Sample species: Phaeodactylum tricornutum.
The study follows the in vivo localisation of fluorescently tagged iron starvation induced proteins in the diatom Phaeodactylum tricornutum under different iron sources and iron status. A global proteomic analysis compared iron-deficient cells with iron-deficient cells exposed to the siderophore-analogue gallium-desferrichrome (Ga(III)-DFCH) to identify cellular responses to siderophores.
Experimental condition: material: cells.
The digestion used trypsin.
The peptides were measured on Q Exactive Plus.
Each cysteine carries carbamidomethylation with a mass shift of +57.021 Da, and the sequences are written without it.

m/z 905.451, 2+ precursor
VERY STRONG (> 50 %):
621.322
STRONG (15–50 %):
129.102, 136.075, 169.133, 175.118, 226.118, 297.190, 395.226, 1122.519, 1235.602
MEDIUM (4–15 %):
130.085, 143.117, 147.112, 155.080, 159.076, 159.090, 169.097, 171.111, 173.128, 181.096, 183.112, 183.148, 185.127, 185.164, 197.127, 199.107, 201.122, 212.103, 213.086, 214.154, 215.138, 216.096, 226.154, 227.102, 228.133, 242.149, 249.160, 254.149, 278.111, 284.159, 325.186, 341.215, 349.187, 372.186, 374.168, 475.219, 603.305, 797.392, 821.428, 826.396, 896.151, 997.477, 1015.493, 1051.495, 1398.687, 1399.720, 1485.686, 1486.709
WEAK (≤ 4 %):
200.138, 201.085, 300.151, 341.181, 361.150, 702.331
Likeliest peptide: AGPVSYLADDSIPEFTK
Posterior probability: 0.99
Runners-up: none
Modified residues: none
Calculated mass: 1808.8832 Da
Matched intensity: 72%
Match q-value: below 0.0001
Observed mass: 1808.887 Da
Peak labels:
- 129.102: y1-18
- 130.085: y1-17
- 136.075: Imm-Y
- 147.112: y1
- 155.080: GP internal
- 169.133: PV-28 internal
- 173.128: SI-28 internal
- 183.112: SI-18 internal
- 185.127: LA internal
- 197.127: PV internal
- 199.107: PE-28 internal
- 201.122: SI internal
- 226.118: b3
- 227.102: PE internal
- 254.149: GPV internal
- 284.159: PVS internal
- 297.190: a4
- 300.151: LAD internal
- 325.186: b4
- 341.181: GPVS internal
- 374.168: PEF internal
- 395.226: y3
- 475.219: PEFT internal
- 603.305: y5-18
- 621.322: y5
- 821.428: y7
- 1051.495: y9
- 1122.519: y10
- 1235.602: y11
- 1398.687: y12
- 1485.686: y13